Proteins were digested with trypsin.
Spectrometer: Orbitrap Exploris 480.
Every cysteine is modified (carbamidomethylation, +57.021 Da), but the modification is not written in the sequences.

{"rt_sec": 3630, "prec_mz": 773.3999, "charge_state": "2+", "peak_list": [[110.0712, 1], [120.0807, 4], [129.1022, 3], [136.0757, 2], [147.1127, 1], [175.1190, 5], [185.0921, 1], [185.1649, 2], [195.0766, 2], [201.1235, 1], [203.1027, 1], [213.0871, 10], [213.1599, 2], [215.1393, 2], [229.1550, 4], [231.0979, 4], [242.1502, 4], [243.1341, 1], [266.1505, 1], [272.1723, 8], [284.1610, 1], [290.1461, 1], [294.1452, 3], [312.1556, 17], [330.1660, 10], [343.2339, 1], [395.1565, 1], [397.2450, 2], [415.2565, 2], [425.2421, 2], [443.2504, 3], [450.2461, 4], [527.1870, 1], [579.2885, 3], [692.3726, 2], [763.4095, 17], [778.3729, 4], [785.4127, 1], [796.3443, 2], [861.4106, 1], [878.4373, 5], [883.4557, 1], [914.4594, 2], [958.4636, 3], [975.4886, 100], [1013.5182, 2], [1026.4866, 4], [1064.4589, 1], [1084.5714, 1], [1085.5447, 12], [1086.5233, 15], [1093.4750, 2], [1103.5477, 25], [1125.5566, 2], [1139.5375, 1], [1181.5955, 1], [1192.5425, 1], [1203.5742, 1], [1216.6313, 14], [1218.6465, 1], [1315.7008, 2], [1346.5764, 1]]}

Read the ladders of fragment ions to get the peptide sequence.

The precursor's neutral mass is 1544.785 Da, given m/z 773.3999 and charge 2+.

y ladder as read from the C-terminus, with water plus a proton (19.018) as the base:
y1 175.1190: +156.1012 = R
y3 450.2461: +275.1271 = perhaps F + Q, or K + M(+15.99) (order unknown)
y4 579.2885: +129.0424 = E
y5 692.3726: +113.0841 = L/I
y6 763.4095: +71.0369 = A
y7 878.4373: +115.0278 = D
y8 975.4886: +97.0513 = P
y9 1103.5477: +128.0591 = Q
y10 1216.6313: +113.0836 = L/I
y11 1315.7008: +99.0695 = V
Delta (MH+ - last y): 230.09 = perhaps E + T, or M + V (order unknown)

The b series is read from the N-terminus and starts from a proton (1.007):
b2 231.0979: +230.0906 = perhaps E + T, or M + V (order unknown)
b3 330.1660: +99.0681 = V
b4 443.2504: +113.0844 = L/I

Combined: (230.0906 Da)VLQPDALE(275.1271 Da)R. These steps give only the mass of each gap. Any L could be I.

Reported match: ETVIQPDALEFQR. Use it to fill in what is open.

ET weighs 230.090, for the gap of 230.0906.
FQ weighs 275.127, for the gap of 275.1271.
The whole peptide comes to 1544.783 Da, against 1544.785 measured.

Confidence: 99%
Ions assigned: 120.0807: imm(F) | 175.1190: y1 | 185.1649: internal-VI-28 | 201.1235: internal-TV | 203.1027: a2 | 213.0871: b2-18 | 213.1599: internal-VI | 215.1393: internal-LE-28 | 231.0979: b2 | 242.1502: internal-IQ | 243.1341: internal-LE | 312.1556: b3-18 | 330.1660: b3 | 415.2565: a4 | 425.2421: b4-18 | 443.2504: b4 | 450.2461: y3 | 579.2885: y4 | 692.3726: y5 | 763.4095: y6 | 861.4106: y7-17 | 878.4373: y7 | 958.4636: y8-17 | 975.4886: y8 | 1085.5447: y9-18 | 1086.5233: y9-17 | 1103.5477: y9 | 1216.6313: y10 | 1315.7008: y11